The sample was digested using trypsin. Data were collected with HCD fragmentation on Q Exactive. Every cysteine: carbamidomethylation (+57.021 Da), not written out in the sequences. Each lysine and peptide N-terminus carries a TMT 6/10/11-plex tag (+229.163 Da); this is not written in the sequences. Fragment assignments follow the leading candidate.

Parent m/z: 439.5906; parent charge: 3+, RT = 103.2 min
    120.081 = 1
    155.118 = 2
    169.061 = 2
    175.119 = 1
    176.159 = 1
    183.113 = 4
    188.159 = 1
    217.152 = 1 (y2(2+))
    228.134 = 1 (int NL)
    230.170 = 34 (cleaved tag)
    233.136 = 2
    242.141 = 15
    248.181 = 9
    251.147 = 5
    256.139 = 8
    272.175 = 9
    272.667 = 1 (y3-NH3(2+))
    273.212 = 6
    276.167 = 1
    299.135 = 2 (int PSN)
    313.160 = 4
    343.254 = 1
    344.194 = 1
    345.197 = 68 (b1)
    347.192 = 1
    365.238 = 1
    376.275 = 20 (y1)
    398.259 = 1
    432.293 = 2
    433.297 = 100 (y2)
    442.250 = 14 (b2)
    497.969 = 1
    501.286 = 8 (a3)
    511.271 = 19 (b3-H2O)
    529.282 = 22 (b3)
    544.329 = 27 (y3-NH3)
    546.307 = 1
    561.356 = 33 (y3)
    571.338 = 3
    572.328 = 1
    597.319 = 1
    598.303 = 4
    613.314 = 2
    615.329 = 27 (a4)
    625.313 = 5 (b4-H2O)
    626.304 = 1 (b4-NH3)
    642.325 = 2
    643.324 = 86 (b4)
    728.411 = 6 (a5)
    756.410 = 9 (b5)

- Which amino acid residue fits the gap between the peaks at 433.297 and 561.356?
  Taking the difference yields 128.059, in agreement with glutamine (Q), residue mass 128.059.

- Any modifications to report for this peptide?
  The answer is no.

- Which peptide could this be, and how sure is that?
  DPSNLQGK (confident)

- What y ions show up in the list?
  y1, y2 and y3.

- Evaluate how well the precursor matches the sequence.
  Calculation gives m/z 439.5907, hence an error of -0.1 ppm.

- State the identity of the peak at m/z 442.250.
  m/z: 442.250 | Ion: b2 | Description: the first 2 residues (DP), charge 1+

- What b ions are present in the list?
  b1, b2, b3, b4 and b5.